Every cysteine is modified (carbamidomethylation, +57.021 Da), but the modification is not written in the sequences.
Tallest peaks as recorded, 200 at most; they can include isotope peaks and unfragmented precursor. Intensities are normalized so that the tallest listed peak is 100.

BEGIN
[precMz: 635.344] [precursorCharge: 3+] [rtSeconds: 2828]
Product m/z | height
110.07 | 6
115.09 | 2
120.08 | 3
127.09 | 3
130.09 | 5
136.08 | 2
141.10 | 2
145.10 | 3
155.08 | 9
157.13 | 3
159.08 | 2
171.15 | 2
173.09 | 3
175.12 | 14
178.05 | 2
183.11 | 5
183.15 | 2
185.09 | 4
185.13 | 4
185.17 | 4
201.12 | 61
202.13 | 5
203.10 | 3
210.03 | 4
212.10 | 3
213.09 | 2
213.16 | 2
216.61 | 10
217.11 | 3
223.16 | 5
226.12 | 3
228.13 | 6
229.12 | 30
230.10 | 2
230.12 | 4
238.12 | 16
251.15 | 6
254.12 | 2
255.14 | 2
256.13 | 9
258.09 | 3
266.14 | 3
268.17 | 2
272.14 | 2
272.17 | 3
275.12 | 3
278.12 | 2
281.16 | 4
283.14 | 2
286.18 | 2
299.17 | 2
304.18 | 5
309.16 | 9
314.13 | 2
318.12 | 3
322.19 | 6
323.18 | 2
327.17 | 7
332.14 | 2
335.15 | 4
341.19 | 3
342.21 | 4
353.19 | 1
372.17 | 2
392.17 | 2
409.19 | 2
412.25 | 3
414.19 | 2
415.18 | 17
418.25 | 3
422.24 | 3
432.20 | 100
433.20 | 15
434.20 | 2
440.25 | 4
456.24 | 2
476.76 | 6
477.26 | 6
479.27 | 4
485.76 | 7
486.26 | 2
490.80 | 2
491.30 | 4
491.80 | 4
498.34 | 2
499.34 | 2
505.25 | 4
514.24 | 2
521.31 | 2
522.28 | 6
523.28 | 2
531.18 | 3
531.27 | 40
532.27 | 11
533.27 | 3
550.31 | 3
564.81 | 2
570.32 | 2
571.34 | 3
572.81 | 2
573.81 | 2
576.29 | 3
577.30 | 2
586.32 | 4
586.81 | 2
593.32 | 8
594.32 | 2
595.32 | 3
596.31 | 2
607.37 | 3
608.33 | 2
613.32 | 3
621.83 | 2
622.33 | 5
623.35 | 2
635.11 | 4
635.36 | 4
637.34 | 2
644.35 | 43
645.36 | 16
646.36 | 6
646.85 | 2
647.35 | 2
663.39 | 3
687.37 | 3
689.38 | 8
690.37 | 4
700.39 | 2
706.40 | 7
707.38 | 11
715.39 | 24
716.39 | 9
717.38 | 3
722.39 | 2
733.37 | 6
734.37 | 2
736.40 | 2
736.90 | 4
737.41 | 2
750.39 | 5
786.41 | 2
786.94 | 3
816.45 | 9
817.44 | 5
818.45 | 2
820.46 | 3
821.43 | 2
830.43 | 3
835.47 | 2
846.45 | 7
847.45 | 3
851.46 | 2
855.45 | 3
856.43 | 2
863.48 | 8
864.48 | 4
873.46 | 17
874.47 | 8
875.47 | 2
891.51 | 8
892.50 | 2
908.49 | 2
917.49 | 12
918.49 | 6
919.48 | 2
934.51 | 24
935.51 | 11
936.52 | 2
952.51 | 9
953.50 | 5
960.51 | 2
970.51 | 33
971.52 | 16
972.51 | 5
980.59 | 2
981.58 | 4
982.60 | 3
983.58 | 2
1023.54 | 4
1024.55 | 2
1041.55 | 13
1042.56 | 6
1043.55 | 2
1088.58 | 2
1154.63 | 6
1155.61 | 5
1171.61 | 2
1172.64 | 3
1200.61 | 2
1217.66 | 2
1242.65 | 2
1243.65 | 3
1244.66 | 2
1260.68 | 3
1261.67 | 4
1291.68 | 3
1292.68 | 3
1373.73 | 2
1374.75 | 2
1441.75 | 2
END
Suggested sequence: DLINR[Deamidated]HIAPGTALVPCR, probability 95%
Chemical formula: C82H138N26O24S
Monoisotopic mass: 1903.0098 Da
Intensity explained: 75%
Cleavages seen: 15 of 16
Neutral mass: 1903.010 Da
Order not fixed by the main ion series: D1-L2
Ions assigned:
* 175.12 = y_1
* 335.15 = y_2
* 432.20 = y_3
* 216.61 = y_3^2
* 531.27 = y_4
* 266.14 = y_4^2
* 644.35 = y_5
* 715.39 = y_6
* 816.45 = y_7
* 873.46 = y_8
* 970.51 = y_9
* 485.76 = y_9^2
* 1041.55 = y_10
* 1154.63 = y_11
* 1291.68 = y_12
* 229.12 = b_2
* 342.21 = b_3
* 456.24 = b_4
* 613.32 = b_5
* 750.39 = b_6
* 863.48 = b_7
* 934.51 = b_8
* 1088.58 = b_10
* 595.32 = b_11^2
* 1260.68 = b_12
* 1373.73 = b_13
* 687.37 = b_13^2
* 318.12 = y_2-NH3
* 414.19 = y_3-H2O
* 415.18 = y_3-NH3
* 514.24 = y_4-NH3
* 855.45 = y_8-H2O
* 856.43 = y_8-NH3
* 952.51 = y_9-H2O
* 953.50 = y_9-NH3
* 476.76 = y_9-H2O^2
* 477.26 = y_9-NH3^2
* 1023.54 = y_10-H2O
* 637.34 = y_12-H2O^2
* 596.31 = b_5-NH3
* 733.37 = b_6-NH3
* 846.45 = b_7-NH3
* 917.49 = b_8-NH3
* 1171.61 = b_11-H2O
* 586.32 = b_11-H2O^2
* 586.81 = b_11-NH3^2
* 1242.65 = b_12-H2O
* 1243.65 = b_12-NH3
* 621.83 = b_12-H2O^2
* 622.33 = b_12-NH3^2
* 201.12 = a_2
* 722.39 = a_6
* 127.09 = PG-CO internal
* 145.10 = TA-CO internal
* 155.08 = PG internal
* 157.13 = IA-CO internal
* 159.08 = GT internal
* 173.09 = TA internal
* 185.13 = IA internal
* 185.17 = LV-CO internal
* 213.16 = LV internal
* 223.16 = HI-CO internal
* 226.12 = APG internal
* 228.13 = IN internal
* 230.10 = PC-CO internal
* 238.12 = PGT-H2O internal
* 251.15 = HI internal
* 256.13 = PGT internal
* 258.09 = PC internal
* 268.17 = TAL-H2O internal
* 286.18 = TAL internal
* 322.19 = HIA internal
* 327.17 = APGT internal
* 409.19 = NR[Deamidated]H internal
* 440.25 = PGTAL internal
* 479.27 = R[Deamidated]HIA internal
* 522.28 = INR[Deamidated]H internal
* 110.07 = immonium H
* 202.13 = a_2 13C
* 217.11 = y_3^2 13C
* 230.12 = b_2 13C
* 433.20 = y_3 13C
* 523.28 = INR[Deamidated]H internal 13C
* 532.27 = y_4 13C
* 645.36 = y_5 13C
* 646.36 = y_5 13C2
* 647.35 = y_5 13C3
* 716.39 = y_6 13C
* 734.37 = b_6-NH3 13C
* 847.45 = b_7-NH3 13C
* 864.48 = b_7 13C
* 874.47 = y_8 13C
* 875.47 = y_8 13C2
* 918.49 = b_8-NH3 13C
* 935.51 = b_8 13C
* 971.52 = y_9 13C
* 972.51 = y_9 13C2
* 1024.55 = y_10-H2O 13C
* 1042.56 = y_10 13C
* 1261.67 = b_12 13C
* 1292.68 = y_12 13C

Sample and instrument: The digest was prepared with trypsin. Precursors were fragmented using HCD; instrument: Q Exactive.